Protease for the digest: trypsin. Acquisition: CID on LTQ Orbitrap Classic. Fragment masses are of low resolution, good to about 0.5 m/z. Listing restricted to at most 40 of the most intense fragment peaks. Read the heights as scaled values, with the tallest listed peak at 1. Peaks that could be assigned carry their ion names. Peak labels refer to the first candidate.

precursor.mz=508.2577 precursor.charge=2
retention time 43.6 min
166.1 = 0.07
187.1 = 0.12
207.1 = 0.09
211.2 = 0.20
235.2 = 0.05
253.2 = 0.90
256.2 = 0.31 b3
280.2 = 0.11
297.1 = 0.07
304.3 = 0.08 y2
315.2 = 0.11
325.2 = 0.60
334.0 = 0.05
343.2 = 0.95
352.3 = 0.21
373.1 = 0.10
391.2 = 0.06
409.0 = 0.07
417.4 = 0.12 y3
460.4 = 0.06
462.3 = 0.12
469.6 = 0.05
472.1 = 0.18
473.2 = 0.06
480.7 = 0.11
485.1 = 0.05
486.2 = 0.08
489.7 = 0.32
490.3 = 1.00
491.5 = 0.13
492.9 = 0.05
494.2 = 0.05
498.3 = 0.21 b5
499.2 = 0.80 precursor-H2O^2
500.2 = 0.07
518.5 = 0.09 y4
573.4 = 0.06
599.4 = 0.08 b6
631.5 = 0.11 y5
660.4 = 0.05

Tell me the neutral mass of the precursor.
First m/z − 1.00728, then × 2: 1014.501 Da.

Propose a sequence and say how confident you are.
[-17.0265]-QSGELTLER (0.98)